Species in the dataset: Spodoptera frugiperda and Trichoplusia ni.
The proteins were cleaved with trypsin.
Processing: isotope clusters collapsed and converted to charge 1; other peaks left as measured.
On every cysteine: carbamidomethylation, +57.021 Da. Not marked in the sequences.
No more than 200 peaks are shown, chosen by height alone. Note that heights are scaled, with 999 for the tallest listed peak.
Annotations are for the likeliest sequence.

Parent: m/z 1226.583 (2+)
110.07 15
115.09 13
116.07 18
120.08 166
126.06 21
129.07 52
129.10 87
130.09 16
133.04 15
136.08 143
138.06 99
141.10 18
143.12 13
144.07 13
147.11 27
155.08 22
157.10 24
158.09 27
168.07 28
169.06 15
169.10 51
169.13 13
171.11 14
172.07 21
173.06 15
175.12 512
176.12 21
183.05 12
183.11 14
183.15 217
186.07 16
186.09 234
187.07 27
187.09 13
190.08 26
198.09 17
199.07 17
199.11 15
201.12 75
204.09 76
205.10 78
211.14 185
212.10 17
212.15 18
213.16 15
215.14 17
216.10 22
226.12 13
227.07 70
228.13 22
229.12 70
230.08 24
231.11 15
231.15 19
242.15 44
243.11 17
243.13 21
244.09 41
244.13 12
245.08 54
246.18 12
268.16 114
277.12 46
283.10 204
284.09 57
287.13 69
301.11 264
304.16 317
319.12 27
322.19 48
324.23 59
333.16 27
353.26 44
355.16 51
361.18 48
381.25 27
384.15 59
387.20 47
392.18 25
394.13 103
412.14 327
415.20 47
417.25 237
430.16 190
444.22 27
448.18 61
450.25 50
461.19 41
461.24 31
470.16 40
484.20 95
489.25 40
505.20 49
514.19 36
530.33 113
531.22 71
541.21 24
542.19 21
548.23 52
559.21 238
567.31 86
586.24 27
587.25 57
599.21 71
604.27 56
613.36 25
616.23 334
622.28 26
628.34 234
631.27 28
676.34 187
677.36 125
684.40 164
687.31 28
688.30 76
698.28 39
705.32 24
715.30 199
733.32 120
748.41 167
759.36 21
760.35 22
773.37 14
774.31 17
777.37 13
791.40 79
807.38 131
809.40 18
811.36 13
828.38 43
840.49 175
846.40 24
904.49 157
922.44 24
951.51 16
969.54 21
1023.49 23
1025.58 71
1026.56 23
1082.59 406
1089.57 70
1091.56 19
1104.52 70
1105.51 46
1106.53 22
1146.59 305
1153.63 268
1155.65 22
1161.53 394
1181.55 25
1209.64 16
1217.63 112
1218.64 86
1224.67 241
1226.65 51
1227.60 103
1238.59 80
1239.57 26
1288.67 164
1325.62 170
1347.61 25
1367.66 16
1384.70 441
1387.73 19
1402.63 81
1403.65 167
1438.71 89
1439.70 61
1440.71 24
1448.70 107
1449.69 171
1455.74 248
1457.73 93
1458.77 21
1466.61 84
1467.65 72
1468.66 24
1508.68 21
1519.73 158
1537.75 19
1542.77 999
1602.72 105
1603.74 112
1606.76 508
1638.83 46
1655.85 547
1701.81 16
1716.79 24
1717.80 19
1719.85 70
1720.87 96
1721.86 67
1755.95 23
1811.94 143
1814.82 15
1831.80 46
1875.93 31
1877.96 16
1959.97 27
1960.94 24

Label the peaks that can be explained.
- y16-CH4SO, 1542.77
- y17-CH4SO, 1655.85
- y1, 175.12
- y16, 1606.76
- y14-CH4SO, 1384.70
- y11-CH4SO, 1082.59
- b6-H2O, 616.23
- b4-H2O, 412.14
- y2, 304.16
- y11, 1146.59
- y12-CH4SO, 1153.63
- internal DGQ, 301.11
- y15-CH4SO, 1455.74
- y13-CH4SO, 1224.67
- b5-H2O, 559.21
- y3, 417.25
- internal AGG, 186.09
- b7-H2O, 715.30
- b4, 430.16
- y8-CH4SO, 840.49
- y14 iso1, 1449.69
- y6, 748.41
- imm(F), 120.08
- y13, 1288.67
- y6-CH4SO, 684.40
- y15, 1519.73
- y8, 904.49
- y19-CH4SO, 1811.94
- y5, 677.36
- b7, 733.32
- y4, 530.33
- y12, 1217.63
- y14, 1448.70
- y12 iso1, 1218.64
- y10-CH4SO, 1025.58
- b2-H2O, 227.07
- y17, 1719.85
- y10, 1089.57
- y2-NH3, 287.13
- internal DGQF, 448.18
- b3-H2O, 284.09
- b2, 245.08
- b8-H2O, 828.38
- y19, 1875.93
- internal GQF, 333.16
- y1-NH3, 158.09
- y5-CH4SO, 613.36
- b8, 846.40
- a7, 705.32
- internal GVA, 228.13
- y1 iso1, 176.12
- internal GGQ, 243.11
- imm(C(cam)), 133.04
- internal AGG iso1, 187.09

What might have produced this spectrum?
1) EDGQFGVISACAAGGQGVAM(ox)ILER | 99%

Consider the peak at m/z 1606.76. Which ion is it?
m/z: 1606.76 | Ion: y16 | Description: the last 16 residues (SACAAGGQGVAMILER), charge 1+

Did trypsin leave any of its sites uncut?
No site was missed.

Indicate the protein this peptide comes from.
acetyl-CoA C-acyltransferase (LOC118277114, A0A9R0DFR1, Spodoptera frugiperda), residues 444 to 467; it is shared, with other genes numbering 3.

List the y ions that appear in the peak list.
y1, y2, y3, y4, y5, y6, y8, y10, y11, y12, y13, y14, y15, y16, y17 and y19.